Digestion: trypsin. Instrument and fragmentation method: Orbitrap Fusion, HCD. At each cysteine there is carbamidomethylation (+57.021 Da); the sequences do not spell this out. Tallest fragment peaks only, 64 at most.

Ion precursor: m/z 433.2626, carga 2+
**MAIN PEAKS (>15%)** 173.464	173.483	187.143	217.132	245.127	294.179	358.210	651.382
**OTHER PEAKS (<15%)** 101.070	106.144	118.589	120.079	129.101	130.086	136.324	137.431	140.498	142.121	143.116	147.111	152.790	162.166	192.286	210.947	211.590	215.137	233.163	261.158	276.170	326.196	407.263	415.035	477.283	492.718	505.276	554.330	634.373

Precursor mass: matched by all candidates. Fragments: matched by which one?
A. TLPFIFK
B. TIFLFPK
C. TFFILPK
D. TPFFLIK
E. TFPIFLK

Answer: A
Series b and y, matched ions: 7 for A, 4 for B, 1 for C, 1 for D and 2 for E.

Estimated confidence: firm, 99%
Annotation: 120.079 -> immonium F; 129.101 -> y1-H2O; 130.086 -> y1-NH3; 147.111 -> y1; 187.143 -> a2; 215.137 -> b2; 217.132 -> PF-CO internal; 233.163 -> FI-CO internal; 245.127 -> PF internal; 261.158 -> FI internal; 276.170 -> y2-H2O; 294.179 -> y2; 326.196 -> y5^2+; 358.210 -> LPF internal; 407.263 -> y3; 505.276 -> PFIF internal; 554.330 -> y4; 651.382 -> y5